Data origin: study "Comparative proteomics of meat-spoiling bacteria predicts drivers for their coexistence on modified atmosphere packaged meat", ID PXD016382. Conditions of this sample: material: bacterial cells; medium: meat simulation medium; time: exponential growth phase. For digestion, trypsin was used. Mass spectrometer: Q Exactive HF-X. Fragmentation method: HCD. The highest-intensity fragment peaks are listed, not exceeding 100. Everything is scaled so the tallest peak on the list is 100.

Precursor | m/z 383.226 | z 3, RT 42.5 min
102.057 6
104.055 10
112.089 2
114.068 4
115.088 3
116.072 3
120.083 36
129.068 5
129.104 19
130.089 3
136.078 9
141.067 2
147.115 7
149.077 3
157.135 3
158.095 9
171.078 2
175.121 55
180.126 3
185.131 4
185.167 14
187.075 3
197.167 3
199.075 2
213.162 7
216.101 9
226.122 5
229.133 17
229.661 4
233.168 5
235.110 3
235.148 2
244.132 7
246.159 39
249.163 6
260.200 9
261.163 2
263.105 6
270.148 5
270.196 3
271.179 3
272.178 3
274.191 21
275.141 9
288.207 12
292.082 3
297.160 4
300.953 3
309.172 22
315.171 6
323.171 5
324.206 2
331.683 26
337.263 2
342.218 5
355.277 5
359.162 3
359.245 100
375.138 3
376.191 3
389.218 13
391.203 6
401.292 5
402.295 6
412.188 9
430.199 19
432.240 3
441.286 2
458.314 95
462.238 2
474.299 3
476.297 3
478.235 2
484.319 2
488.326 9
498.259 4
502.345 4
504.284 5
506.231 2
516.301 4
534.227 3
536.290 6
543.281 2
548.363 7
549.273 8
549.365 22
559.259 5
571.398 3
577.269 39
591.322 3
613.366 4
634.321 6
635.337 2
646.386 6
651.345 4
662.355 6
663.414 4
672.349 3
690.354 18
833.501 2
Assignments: 359.245 (y3), 458.314 (y4), 175.121 (y1), 577.269 (b5), 246.159 (y2), 120.083 (imm F), 430.199 (b4), 690.354 (b6), 229.133 (y2-NH3), 185.167 (internal IV-CO), 412.188 (b4-H2O), 158.095 (y1-NH3), 549.273 (a5), 244.132 (internal DK), 213.162 (internal IV), 391.203 (internal KDF), 315.171 (b3), 263.105 (internal DF), 662.355 (a6), 342.218 (y3-NH3), 233.168 (internal FI-CO), 559.259 (b5-H2O), 185.131 (internal IA), 229.661 (y4(2+)), 297.160 (b3-H2O), 235.110 (internal DF-CO), 376.191 (internal DFI), 157.135 (internal IA-CO), 180.126 (y3(2+)), 359.162 (internal DKD), 672.349 (b6-H2O), 571.398 (y5), 187.075 (b2), 833.501 (y7), 441.286 (y4-NH3), 261.163 (internal FI), 112.089 (imm R-NH3), 506.231 (internal DKDF)
Rank 1: ADKDFIVIAR - 99%
Chemical formula: C52H86N14O15; Intensity explained: 60%; Backbone bonds with an ion: 8 of 9; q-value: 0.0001; Protein match: Ribonuclease P protein component (rnpA, A0AAW9JYP3); Protein positions: 77-86; Neutral mass: 1146.656 Da
Probably mixed in: KLIEEFDVR (3+), giving 274.191 (y2), 355.277 (b3), 389.218 (y3), 484.319 (b4), 536.290 (y4), 613.366 (b5)